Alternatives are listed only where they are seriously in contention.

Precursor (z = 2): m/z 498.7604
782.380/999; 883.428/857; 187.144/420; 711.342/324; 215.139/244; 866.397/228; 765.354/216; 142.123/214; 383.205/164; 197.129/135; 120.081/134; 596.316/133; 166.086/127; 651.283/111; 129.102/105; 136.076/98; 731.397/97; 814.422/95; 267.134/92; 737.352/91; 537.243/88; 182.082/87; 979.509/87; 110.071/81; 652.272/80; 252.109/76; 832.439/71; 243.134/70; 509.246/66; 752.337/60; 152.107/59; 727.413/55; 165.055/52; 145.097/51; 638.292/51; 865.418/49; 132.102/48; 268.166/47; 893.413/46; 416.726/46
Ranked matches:
* ITADVNHNL	0.99
Modified residues: none
Monoisotopic mass: 995.5036 Da
Bonds covered: 6 of 8
Protein: UDP-N-acetylhexosamine pyrophosphorylase (UAP1, Q16222)
Protein positions: 463-471
Species: Homo sapiens
Measured neutral mass: 995.506 Da
Stretches of unproven order: V5-N6, H7-N8
Marked peaks:
- 782.380: y_7
- 883.428: y_8
- 187.144: a_2
- 711.342: y_6
- 215.139: b_2
- 866.397: y_8-NH3
- 765.354: y_7-NH3
- 383.205: y_3
- 197.129: b_2-H2O
- 596.316: y_5
- 110.071: H immonium
- 252.109: int. NH
- 865.418: b_8
- 132.102: y_1
- 268.166: b_3-H2O

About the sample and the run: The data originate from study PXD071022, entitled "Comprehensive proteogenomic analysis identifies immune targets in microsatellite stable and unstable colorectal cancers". Taxon: Homo sapiens. Conditions of this sample: material: primary tumor tissue (colon); clinical group: colorectal adenocarcinoma; extract: HLA class I peptides (W6/32 immunoprecipitation). Undigested sample; no protease applied. Data acquired on Orbitrap Ascend.